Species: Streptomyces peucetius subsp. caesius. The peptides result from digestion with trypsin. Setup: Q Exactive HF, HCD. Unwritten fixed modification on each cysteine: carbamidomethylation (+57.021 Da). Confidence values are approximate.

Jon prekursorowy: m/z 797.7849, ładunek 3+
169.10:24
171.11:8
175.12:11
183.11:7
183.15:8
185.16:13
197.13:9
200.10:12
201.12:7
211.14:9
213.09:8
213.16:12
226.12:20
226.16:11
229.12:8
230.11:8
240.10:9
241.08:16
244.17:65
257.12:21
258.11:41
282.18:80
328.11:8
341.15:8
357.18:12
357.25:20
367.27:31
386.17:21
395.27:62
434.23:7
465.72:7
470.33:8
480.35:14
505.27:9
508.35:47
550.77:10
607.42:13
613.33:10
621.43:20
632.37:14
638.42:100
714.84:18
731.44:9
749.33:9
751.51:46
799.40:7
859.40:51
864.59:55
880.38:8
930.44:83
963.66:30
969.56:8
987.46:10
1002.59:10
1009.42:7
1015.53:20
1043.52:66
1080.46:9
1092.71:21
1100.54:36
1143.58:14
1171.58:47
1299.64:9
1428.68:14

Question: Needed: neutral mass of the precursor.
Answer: M = (m/z − 1.00728) × 3 = 2390.333 Da.

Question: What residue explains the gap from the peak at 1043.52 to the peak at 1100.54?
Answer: The residue matching the gap of 57.02 is glycine (G), residue mass 57.02.

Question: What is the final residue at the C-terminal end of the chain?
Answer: K (lysine).

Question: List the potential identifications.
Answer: VVREEMDAIGAQEVLLPALLPK (confident)

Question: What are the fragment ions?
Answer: {"169.10": "internal PA", "171.11": "internal IG", "183.15": "internal LP-CO", "185.16": "internal VL-CO", "200.10": "internal AQ", "201.12": "internal EV-CO", "211.14": "internal LP", "213.16": "internal VL", "226.16": "y2-H2O", "229.12": "internal EV", "230.11": "internal QE-CO", "240.10": "internal QE-H2O", "244.17": "y2", "257.12": "internal GAQ", "258.11": "internal QE", "282.18": "internal LPA", "357.18": "internal QEV", "357.25": "y3", "386.17": "internal GAQE", "395.27": "internal LLPA", "465.72": "b8^2", "470.33": "y4", "550.77": "b10^2", "613.33": "b5", "638.42": "y6", "714.84": "b13^2", "751.51": "y7", "859.40": "b7", "864.59": "y8", "930.44": "b8", "963.66": "y9", "1015.53": "a9", "1043.52": "b9", "1092.71": "y10", "1100.54": "b10", "1143.58": "a11", "1171.58": "b11", "1299.64": "b12", "1428.68": "b13"}
Looks chimeric with: YEDPQPLLDEIAEMDEASATR (3+), giving y1 175.12, y4 434.23, y5 505.27, y8 880.38, y9 1009.42, y10 1080.46